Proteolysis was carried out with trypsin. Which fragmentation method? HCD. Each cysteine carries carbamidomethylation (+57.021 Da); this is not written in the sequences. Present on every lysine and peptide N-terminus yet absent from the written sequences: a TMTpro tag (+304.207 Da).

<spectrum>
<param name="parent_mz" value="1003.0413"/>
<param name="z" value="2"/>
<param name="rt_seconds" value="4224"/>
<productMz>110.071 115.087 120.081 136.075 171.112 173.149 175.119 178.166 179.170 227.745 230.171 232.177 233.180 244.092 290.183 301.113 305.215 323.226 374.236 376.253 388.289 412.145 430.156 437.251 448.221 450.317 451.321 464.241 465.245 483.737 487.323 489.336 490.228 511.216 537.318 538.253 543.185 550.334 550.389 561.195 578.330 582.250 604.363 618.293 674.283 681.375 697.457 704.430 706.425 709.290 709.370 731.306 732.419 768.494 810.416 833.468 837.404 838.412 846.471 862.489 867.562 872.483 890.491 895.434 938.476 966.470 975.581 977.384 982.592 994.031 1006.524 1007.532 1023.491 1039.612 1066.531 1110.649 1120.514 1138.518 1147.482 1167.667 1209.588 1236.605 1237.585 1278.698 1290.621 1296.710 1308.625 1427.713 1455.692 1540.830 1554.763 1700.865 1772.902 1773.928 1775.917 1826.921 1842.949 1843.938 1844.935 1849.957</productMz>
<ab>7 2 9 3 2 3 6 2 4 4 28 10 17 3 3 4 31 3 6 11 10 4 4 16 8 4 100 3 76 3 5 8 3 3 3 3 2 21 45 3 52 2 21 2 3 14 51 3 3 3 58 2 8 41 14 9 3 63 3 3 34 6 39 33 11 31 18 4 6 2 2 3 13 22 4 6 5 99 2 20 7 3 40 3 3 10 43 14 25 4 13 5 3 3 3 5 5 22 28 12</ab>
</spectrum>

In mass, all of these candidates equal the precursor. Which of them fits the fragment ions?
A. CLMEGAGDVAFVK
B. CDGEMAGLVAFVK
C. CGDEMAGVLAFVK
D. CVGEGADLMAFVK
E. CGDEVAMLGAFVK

Option A, CLMEGAGDVAFVK. Ion matches (b and y): 23 for A, 12 for B, 10 for C, 10 for D and 10 for E.

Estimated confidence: firm
Peaks accounted for:
120.081: imm. F
171.112: int. VA
244.092: int. AGD
301.113: int. GAGD
305.215: cleaved tag
437.251: a1
451.321: y1
465.245: b1
550.334: a2
550.389: y2
578.330: b2
681.375: a3
697.457: y3
709.370: b3
768.494: y4
810.416: a4
838.412: b4
867.562: y5
895.434: b5
938.476: a6
966.470: b6
982.592: y6
994.031: precursor-H2O++
1023.491: b7
1039.612: y7
1110.649: y8
1120.514: b8-H2O
1138.518: b8
1167.667: y9
1209.588: a9
1237.585: b9
1278.698: y10-H2O
1290.621: b10-H2O
1296.710: y10
1308.625: b10
1455.692: b11
1540.830: y12
1554.763: b12